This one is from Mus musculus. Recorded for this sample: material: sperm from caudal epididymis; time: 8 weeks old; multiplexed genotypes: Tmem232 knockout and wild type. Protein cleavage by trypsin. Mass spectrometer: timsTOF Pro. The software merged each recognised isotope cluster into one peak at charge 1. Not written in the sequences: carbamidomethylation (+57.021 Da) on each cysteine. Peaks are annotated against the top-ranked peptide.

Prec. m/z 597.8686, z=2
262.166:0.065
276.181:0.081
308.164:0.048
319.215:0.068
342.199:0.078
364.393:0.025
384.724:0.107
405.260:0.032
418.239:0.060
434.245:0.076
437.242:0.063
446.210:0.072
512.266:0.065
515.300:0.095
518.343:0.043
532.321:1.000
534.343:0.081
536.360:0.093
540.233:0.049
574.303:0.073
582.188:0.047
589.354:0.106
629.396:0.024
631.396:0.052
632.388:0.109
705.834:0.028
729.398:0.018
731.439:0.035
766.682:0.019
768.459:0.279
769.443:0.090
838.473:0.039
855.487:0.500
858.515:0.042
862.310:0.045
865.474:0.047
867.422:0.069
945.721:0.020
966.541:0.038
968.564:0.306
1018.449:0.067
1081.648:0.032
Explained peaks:
- 532.321: y4
- 855.487: y7
- 968.564: y8
- 768.459: y6
- 384.724: y6 2+
- 589.354: parent-NH3 2+
- 515.300: y4-NH3
- 418.239: y3-NH3
- 631.396: y5
- 838.473: y7-NH3
- 1081.648: y9
Peptide matches:
- LLLSHVPIFR (confident, 99%)
Chemical formula: C58H95N15O12
Precursor mass error: -4.9 ppm
Bond coverage: 6 of 9
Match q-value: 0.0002
Protein match: Radial spoke head 14 homolog (Rsph14, Q9D3W1)
Organism: Mus musculus
Residues whose order the peaks leave open: P7-R10